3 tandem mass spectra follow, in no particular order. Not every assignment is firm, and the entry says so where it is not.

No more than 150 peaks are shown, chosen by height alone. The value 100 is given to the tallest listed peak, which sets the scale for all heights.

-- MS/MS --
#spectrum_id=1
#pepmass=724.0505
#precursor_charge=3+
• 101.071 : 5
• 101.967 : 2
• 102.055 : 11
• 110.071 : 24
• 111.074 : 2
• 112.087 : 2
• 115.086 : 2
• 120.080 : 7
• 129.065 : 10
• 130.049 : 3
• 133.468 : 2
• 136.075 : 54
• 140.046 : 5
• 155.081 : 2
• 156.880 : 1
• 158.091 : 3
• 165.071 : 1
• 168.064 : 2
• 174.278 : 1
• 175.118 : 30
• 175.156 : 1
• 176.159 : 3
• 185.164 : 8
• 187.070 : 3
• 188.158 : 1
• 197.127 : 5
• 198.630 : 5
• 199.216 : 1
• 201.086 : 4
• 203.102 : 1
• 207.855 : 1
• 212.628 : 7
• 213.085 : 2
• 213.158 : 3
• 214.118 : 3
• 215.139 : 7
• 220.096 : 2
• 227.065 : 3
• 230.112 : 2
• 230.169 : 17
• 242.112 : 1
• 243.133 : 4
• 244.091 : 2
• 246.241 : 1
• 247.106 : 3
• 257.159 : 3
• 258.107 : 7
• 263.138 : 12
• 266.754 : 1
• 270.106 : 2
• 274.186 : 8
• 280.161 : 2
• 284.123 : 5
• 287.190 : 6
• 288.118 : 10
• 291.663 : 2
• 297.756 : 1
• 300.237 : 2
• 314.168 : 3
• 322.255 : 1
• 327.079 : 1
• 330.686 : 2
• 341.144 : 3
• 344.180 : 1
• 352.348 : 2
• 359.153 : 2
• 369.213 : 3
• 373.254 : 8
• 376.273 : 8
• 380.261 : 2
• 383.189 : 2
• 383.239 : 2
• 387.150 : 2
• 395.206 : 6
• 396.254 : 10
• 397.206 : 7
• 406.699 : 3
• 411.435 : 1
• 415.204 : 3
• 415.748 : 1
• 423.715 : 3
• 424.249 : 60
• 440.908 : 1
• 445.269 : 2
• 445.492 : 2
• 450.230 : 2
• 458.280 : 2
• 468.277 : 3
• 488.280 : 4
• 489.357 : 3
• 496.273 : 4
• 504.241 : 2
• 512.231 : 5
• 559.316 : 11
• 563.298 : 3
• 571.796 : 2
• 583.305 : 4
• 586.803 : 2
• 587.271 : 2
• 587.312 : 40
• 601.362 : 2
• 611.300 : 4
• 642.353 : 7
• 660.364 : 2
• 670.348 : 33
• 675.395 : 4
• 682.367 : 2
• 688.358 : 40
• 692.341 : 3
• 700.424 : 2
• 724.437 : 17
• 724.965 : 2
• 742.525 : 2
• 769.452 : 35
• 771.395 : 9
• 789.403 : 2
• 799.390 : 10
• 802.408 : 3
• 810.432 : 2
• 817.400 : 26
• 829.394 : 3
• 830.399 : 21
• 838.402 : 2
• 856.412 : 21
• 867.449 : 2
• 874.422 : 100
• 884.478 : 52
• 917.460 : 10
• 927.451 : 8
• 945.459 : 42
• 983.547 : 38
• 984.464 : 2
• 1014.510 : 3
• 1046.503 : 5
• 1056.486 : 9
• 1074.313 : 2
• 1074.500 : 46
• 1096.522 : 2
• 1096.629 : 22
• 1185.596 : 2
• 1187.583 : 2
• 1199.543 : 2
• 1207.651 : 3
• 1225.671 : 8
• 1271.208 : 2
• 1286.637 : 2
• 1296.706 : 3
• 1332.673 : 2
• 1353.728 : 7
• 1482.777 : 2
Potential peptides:
1) [TMT6plex]-GHYTEGAELVDS[Dehydrated]VLDVVR (70%)
2) [TMT6plex]-GHYTEGAELVDSVLD[Dehydrated]VVR (10%)
Positional isomers that this scan does not fully resolve.
Explained peaks, assuming the first: y1 175.118, y2 274.186, y3 373.254, y4 488.280, y5 601.362, y7 769.452, y8 884.478, y9 983.547, y10 1096.629, y11 1225.671, y12 1296.706, y13 1353.728, y14 1482.777, b1 287.190, b2 424.249, b2(2+) 212.628, b3 587.312, b4 688.358, b5 817.400, b6 874.422, b7 945.459, b8 1074.500, b9 1187.583, y1-17 158.091, y2-17 257.159, y8-17 867.449, y11-18 1207.651, b4-18 670.348, b5-18 799.390, b6-18 856.412, b7-18 927.451, b8-18 1056.486, b11-18(2+) 692.341, a2 396.254, a3 559.316, a4 660.364, a5 789.403, a7 917.460, a8 1046.503, internal-GA-28 101.071, internal-GA 129.065, internal-LV-28 185.164, internal-EG 187.070, internal-AE 201.086, internal-LV 213.158, internal-EL-28 215.139, internal-EL 243.133, internal-EGA 258.107, internal-TEG-18 270.106, internal-VDS[Dehydrated] 284.123, internal-TEG 288.118, internal-AEL 314.168, internal-TEGA 359.153, internal-VDS[Dehydrated]V 383.189, internal-EGAE 387.150, internal-LVDS[Dehydrated] 397.206, immonium E 102.055, immonium H 110.071, immonium R-17 112.087, immonium Y 136.075, cleaved tag 230.169, immonium H+i 111.074

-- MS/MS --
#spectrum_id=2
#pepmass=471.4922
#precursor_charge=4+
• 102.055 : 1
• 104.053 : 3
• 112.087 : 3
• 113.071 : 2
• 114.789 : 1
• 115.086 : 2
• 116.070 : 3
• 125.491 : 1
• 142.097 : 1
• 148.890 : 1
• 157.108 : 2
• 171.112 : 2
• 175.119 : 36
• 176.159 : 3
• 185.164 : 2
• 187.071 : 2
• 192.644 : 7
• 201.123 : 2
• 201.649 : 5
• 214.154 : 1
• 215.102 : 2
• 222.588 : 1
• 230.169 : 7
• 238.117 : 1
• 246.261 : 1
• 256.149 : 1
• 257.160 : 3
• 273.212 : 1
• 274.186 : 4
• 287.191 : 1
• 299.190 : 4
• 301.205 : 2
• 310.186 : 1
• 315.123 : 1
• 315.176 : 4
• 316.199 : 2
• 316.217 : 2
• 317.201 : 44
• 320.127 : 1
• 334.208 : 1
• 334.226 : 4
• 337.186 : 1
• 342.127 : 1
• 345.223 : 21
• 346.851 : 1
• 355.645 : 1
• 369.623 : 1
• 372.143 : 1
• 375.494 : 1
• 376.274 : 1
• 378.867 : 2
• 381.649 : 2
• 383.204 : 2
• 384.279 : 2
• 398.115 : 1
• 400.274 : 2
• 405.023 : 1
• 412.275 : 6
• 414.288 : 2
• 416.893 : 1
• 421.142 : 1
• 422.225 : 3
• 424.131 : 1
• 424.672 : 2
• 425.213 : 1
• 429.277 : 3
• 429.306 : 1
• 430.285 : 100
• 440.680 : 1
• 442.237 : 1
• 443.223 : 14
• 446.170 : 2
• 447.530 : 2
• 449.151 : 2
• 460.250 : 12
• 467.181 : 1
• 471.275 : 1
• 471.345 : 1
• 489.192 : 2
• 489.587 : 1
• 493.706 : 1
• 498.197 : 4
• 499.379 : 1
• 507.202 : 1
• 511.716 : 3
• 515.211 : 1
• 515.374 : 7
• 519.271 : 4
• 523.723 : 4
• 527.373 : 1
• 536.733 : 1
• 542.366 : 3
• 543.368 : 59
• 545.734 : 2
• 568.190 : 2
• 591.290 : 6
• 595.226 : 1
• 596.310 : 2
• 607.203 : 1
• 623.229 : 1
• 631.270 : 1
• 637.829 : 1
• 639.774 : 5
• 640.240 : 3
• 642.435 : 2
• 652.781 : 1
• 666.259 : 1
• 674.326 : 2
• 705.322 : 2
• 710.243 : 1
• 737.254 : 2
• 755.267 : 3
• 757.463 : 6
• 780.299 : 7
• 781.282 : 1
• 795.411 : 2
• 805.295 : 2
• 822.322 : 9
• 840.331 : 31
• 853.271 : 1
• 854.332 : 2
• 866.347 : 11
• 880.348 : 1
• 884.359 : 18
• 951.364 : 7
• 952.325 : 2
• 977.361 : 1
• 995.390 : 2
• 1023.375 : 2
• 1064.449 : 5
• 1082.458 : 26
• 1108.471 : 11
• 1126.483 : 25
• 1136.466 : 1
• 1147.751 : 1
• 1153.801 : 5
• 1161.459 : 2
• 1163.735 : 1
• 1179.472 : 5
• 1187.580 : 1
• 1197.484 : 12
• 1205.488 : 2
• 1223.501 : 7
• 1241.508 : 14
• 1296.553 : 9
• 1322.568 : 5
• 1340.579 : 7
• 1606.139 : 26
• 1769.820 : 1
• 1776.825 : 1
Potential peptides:
1) [TMT6plex]-SILVDLEPGTMDAVR, carrying a calcium ion in place of two protons (+37.947 Da) at an undetermined site (90%)
Explained peaks: y1 175.119, y2 274.186, y3 345.223, y4 460.250, y5 591.290, y9(2+) 507.202, y10 1126.483, y11 1241.508, y12 1340.579, b1 317.201, b2 430.285, b3 543.368, b4 642.435, b5 757.463, y1-18 157.108, y2-17 257.160, y4-18 442.237, y4-17 443.223, y6-18 674.326, y9-18 995.390, y9-18(2+) 498.197, y10-18 1108.471, y11-18 1223.501, y12-18 1322.568, b2-18 412.275, a3 515.374, internal-AV 171.112, internal-DA 187.071, internal-VD 215.102, immonium M 104.053, immonium R-17 112.087, cleaved tag 230.169

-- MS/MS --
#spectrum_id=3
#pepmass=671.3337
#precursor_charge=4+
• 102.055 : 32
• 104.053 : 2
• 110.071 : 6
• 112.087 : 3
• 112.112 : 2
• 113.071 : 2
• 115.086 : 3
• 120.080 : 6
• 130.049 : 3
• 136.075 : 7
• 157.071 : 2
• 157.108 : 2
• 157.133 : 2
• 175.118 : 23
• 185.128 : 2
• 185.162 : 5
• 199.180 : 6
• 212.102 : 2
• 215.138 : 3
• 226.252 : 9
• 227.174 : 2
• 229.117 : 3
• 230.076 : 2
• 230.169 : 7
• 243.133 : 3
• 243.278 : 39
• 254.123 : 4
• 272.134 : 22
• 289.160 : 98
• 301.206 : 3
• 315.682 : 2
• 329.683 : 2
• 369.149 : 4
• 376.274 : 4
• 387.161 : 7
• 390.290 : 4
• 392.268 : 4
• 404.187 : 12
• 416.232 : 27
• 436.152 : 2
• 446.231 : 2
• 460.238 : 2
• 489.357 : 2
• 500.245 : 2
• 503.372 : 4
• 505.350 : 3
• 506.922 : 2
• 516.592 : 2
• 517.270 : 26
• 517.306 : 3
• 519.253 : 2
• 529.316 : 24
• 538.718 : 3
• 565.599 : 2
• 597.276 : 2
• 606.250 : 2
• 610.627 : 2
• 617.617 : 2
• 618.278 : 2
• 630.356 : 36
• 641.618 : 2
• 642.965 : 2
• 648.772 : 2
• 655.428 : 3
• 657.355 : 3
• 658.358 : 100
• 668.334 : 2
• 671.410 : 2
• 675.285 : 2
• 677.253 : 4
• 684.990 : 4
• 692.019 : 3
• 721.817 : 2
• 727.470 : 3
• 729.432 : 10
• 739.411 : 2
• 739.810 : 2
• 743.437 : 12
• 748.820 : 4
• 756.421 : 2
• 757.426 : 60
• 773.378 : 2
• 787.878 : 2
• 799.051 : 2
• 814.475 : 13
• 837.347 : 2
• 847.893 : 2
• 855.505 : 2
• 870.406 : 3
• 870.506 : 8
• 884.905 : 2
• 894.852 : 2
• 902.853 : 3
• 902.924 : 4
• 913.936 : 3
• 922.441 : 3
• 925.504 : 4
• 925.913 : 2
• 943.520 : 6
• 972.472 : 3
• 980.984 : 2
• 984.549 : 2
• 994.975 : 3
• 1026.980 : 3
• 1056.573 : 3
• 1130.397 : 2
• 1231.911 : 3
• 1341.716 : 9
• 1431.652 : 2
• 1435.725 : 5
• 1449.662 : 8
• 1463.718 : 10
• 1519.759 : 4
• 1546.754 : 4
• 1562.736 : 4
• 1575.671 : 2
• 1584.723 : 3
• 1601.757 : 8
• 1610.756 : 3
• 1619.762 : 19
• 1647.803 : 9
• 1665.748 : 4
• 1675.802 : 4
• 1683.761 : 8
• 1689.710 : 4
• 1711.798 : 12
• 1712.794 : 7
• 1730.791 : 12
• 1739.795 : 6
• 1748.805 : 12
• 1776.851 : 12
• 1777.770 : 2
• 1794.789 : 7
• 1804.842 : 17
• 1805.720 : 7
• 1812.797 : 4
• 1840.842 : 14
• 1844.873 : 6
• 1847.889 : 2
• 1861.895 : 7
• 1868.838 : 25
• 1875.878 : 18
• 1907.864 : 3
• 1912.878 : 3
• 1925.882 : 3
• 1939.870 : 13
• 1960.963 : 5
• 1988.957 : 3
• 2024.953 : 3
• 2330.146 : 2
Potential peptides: unidentified

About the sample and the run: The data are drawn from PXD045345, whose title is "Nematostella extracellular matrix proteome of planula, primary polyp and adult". The sample originates from Nematostella vectensis. Protease for the digest: trypsin. Which instrument? Q Exactive.